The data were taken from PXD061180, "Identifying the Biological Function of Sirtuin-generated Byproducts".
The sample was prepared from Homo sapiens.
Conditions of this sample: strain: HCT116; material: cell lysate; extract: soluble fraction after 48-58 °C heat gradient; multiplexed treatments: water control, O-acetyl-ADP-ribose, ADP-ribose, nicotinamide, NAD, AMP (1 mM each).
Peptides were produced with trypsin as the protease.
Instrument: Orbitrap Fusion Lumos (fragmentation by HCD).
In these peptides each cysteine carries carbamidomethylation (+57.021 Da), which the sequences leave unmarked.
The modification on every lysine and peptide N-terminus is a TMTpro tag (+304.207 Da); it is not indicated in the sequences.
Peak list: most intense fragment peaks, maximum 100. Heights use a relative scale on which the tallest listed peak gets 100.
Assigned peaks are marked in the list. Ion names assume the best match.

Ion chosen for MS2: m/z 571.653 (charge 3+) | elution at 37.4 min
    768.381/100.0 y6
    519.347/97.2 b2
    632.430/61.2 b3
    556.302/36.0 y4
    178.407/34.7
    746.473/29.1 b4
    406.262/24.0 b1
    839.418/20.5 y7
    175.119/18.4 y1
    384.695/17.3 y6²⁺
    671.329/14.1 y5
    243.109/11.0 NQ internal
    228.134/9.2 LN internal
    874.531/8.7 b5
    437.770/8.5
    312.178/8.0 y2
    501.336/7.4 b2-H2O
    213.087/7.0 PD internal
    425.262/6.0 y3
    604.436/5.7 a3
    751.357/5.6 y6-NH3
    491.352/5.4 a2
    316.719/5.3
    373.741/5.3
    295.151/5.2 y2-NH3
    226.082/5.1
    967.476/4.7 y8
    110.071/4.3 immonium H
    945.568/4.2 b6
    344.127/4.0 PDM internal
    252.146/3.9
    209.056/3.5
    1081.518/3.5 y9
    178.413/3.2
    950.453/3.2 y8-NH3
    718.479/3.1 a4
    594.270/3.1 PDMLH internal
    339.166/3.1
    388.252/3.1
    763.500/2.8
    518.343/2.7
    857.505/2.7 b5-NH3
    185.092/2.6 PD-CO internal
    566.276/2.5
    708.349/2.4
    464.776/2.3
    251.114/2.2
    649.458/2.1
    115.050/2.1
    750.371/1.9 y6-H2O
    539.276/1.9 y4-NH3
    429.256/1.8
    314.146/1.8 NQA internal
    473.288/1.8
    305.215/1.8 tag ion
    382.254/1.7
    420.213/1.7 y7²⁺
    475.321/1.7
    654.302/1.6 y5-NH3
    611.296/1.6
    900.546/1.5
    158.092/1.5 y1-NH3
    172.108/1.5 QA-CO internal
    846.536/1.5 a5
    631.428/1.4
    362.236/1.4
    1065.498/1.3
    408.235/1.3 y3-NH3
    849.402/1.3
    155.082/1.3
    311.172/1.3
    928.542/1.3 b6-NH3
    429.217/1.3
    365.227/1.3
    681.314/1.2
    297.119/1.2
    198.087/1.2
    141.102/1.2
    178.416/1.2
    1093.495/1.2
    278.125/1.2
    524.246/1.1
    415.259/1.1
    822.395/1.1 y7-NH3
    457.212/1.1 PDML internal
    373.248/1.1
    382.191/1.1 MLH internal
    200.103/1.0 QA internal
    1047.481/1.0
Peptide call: TLLNQAPDMLHR
How sure: 0.99
Other possibilities: n/a
PTMs: only the fixed ones | Elemental formula: C68[13C]7H126N20[15N]2O21S | Calculated monoisotopic mass: 1711.9364 Da | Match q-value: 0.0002 | Protein's organism: Homo sapiens | Cleavage: one end was not made by the enzyme | Residues whose order the peaks leave open: none